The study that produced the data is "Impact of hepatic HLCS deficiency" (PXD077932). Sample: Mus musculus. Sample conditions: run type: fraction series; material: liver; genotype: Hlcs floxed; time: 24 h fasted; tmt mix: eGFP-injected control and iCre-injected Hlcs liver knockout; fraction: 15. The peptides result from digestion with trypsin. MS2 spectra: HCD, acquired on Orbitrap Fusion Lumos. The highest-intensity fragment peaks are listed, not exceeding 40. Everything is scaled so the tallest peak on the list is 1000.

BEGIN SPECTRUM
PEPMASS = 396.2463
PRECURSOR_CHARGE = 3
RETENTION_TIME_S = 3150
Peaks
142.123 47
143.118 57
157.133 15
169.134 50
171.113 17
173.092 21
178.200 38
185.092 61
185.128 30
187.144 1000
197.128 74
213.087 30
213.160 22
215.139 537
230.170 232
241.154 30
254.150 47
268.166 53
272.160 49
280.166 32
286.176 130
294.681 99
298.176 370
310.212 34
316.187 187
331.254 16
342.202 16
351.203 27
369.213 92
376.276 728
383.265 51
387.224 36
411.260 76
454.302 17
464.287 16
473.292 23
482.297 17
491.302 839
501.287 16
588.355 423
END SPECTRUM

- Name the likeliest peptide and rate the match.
  1) TITIAVPDK[TMT6plex]: almost certain, 98%

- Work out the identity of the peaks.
  internal-AV-CO (143.118), internal-IA-CO (157.133), internal-AV (171.113), internal-PD-CO (185.092), internal-IA (185.128), a2 (187.144), b2-H2O (197.128), internal-PD (213.087), b2 (215.139), whole tag (230.170), internal-AVP (268.166), internal-TIA (286.176), y3²⁺ (294.681), b3-H2O (298.176), b3 (316.187), y1 (376.276), b4-H2O (411.260), y2-H2O (473.292), b5-H2O (482.297), y2 (491.302), y3 (588.355)

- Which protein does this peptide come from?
  Lysosome-associated membrane glycoprotein 2 (Lamp2, P17047), residues 59 to 67.

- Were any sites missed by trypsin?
  Missed sites: 0.